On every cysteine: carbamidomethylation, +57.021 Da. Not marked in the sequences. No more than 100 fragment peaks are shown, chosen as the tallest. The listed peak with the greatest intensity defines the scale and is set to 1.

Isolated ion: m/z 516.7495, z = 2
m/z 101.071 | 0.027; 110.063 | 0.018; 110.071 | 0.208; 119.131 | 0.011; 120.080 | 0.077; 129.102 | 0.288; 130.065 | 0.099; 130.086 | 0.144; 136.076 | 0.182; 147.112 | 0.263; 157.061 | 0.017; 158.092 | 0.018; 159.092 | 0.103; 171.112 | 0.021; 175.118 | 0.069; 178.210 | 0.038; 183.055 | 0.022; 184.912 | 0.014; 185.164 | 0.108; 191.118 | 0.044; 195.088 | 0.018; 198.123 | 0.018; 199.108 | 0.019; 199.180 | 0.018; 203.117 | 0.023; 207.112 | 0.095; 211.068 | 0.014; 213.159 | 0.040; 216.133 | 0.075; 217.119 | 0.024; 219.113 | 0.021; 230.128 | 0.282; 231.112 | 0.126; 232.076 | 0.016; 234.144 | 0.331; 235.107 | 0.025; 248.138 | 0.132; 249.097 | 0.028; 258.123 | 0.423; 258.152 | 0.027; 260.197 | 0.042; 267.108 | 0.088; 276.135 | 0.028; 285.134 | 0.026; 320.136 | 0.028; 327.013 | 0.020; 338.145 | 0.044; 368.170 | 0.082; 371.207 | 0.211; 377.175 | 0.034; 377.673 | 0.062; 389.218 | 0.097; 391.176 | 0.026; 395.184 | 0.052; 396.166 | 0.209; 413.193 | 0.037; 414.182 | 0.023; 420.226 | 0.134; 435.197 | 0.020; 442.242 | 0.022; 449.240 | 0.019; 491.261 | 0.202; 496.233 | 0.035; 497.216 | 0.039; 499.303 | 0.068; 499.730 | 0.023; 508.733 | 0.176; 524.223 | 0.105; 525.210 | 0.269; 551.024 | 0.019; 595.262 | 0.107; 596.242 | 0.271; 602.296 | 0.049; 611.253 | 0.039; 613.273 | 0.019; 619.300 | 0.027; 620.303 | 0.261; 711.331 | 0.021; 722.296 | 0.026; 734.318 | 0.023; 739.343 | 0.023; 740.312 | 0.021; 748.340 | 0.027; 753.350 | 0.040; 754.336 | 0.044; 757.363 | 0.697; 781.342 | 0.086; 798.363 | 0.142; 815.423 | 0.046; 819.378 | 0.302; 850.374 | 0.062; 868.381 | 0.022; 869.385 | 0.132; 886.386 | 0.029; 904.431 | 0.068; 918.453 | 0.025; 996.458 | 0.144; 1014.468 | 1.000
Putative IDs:
#1 QFHEAWSK | 99%
Modifications: none
Molecular formula: C48H65N13O13
Calculated mass: 1031.4825 Da
Matched intensity: 52%
Backbone bonds with an ion: 7 of 7
Order not shown by the fragments: none
Assignments: 757.363 = y6; 258.123 = b2-H2O; 234.144 = y2; 129.102 = y1-H2O; 596.242 = b5-NH3; 525.210 = b4-NH3; 147.112 = y1; 620.303 = y5; 396.166 = b3-NH3; 110.071 = imm(H); 491.261 = y4; 130.086 = y1-NH3; 420.226 = y3; 248.138 = a2; 595.262 = b5-H2O; 524.223 = b4-H2O; 159.092 = imm(W); 267.108 = internal HE; 781.342 = b6-H2O; 120.080 = imm(F); 216.133 = y2-H2O; 904.431 = y7; 395.184 = b3-H2O; 602.296 = y5-H2O; 338.145 = internal HEA; 413.193 = b3; 886.386 = b7; 320.136 = internal HEA-H2O; 276.135 = b2; 249.097 = internal HE-H2O; 101.071 = a1; 285.134 = internal FH; 391.176 = b6-H2O 2+; 217.119 = y2-NH3; 868.381 = b7-H2O; 613.273 = b5

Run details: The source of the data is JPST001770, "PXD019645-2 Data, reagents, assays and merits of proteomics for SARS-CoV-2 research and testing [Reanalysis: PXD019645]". The enzyme used for digestion was trypsin. Instrument | Orbitrap Fusion Lumos.